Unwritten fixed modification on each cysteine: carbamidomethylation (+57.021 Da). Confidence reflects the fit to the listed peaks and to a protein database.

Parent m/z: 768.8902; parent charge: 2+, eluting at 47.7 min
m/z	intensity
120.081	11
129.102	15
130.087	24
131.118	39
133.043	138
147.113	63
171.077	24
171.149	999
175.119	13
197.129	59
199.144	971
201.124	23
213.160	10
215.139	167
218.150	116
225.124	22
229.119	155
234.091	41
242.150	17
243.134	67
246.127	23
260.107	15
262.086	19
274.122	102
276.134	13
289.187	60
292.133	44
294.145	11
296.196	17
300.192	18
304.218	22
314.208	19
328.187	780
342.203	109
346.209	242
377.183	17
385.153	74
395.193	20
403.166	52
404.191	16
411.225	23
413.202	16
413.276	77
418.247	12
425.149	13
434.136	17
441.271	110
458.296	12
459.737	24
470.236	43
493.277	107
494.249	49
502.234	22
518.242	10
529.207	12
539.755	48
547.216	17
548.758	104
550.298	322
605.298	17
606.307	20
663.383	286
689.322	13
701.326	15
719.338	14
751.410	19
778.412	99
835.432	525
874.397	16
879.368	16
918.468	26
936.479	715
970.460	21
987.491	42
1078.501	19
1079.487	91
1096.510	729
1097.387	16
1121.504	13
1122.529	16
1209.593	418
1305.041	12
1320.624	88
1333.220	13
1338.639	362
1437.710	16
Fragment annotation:
147.113  y1
218.150  y2
289.187  y3
346.209  y4
493.277  y5
550.298  y6
663.383  y7
778.412  y8
835.432  y9
936.479  y10
1096.510  y11
548.758  y11^2
1209.593  y12
605.298  y12^2
1338.639  y13
1437.710  y14
199.144  b2
328.187  b3
441.271  b4
874.397  b8
987.491  b9
129.102  y1-H2O
130.087  y1-NH3
201.124  y2-NH3
918.468  y10-H2O
459.737  y10-H2O^2
1078.501  y11-H2O
1079.487  y11-NH3
539.755  y11-H2O^2
1320.624  y13-H2O
171.149  a2
300.192  a3
413.276  a4
215.139  internal EL-CO
225.124  internal EL-H2O
229.119  internal VE
234.091  internal CT-CO
243.134  internal EL
246.127  internal LC-CO
262.086  internal CT
274.122  internal LC
276.134  internal FGA
342.203  internal VEL
385.153  internal ELC-H2O
403.166  internal ELC
434.136  internal CTGD
502.234  internal VELC
120.081  F immonium
133.043  C(cam) immonium
Assignment: VVELCTGDLGFGAAK (confidence 0.99)
Modifications: only the fixed ones | Molecular formula: C67H109N17O22S | Matched intensity: 92% | Bonds covered: 14 of 14 | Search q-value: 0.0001 | Precursor neutral mass: 1535.766 Da | Residues the ladder does not order: none

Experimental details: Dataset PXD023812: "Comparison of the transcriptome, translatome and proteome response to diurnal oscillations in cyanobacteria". The specimen is from Synechocystis sp. PCC 6803 substr. GT-I. The sample: strain: PCC 6803 substrain GT-I; material: cells; medium: BG-11; setting: turbidostat photobioreactor, artificial day-night light regime, 7% CO2. Proteins were digested with trypsin. Which instrument and fragmentation? Q Exactive HF and HCD.